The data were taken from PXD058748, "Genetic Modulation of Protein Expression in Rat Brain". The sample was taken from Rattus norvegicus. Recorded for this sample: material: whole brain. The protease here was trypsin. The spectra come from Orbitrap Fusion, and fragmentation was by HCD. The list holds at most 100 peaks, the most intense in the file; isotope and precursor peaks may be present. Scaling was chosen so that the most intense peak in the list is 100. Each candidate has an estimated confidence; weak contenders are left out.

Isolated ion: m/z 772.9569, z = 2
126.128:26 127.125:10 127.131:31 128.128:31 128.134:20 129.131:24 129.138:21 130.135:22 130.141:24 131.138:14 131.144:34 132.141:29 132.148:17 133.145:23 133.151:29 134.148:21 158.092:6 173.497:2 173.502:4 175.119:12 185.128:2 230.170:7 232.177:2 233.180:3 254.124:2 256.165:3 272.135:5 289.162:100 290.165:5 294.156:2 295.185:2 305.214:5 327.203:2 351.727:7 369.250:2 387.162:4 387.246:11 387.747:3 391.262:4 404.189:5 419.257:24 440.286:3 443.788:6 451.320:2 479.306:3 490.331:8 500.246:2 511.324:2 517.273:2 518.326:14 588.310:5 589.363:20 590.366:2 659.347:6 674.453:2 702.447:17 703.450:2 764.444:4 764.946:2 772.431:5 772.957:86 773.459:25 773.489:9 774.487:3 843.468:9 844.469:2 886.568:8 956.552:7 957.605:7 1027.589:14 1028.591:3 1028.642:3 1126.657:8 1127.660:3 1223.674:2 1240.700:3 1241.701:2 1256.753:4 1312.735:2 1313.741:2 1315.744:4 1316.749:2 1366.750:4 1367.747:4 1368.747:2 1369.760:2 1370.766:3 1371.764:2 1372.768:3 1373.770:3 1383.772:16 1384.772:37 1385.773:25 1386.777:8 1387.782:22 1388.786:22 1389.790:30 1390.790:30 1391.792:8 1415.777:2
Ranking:
- (tmtpro)-NVALALAALDGGR (secure)
Modifications: a TMTpro tag on the N-terminus; Elemental formula: C61[13C]7H118N18[15N]2O20; Calculated monoisotopic mass: 1543.9007 Da; Precursor mass error: -0.9 ppm; Bonds covered: 10 of 12; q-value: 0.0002; Source protein: 1-acylglycerol-3-phosphate O-acyltransferase 7 (Lysophosphatidic acid acyltransferase, eta) (Predicted) (Lpcat4, A6HP43); Position in protein: 391-403; Neutral mass: 1543.899 Da
Explained peaks:
- 126.128: tag reporter
- 127.125: tag reporter
- 127.131: tag reporter
- 128.128: tag reporter
- 128.134: tag reporter
- 129.131: tag reporter
- 129.138: tag reporter
- 130.135: tag reporter
- 130.141: tag reporter
- 131.138: tag reporter
- 131.144: tag reporter
- 132.141: tag reporter
- 132.148: tag reporter
- 133.145: tag reporter
- 133.151: tag reporter
- 134.148: tag reporter
- 158.092: y1-NH3
- 175.119: y1
- 185.128: int(AL)
- 256.165: int(ALA)
- 272.135: y3-NH3
- 289.162: y3
- 290.165: y3 iso1
- 305.214: cleaved tag
- 327.203: int(ALAA)
- 369.250: int(ALAL)
- 387.162: y4-NH3
- 391.262: a1
- 404.189: y4
- 419.257: b1
- 490.331: a2
- 500.246: y5-NH3
- 517.273: y5
- 518.326: b2
- 588.310: y6
- 589.363: b3
- 590.366: b3 iso1
- 659.347: y7
- 674.453: a4
- 702.447: b4
- 703.450: b4 iso1
- 764.444: prec-NH3 2+
- 764.946: prec-NH3 2+ iso1
- 772.957: prec 2+
- 773.459: prec 2+ iso1
- 843.468: y9
- 844.469: y9 iso1
- 886.568: b6
- 956.552: y10
- 957.605: b7
- 1027.589: y11
- 1028.591: y11 iso1
- 1028.642: b8
- 1126.657: y12
- 1127.660: y12 iso1
- 1256.753: b10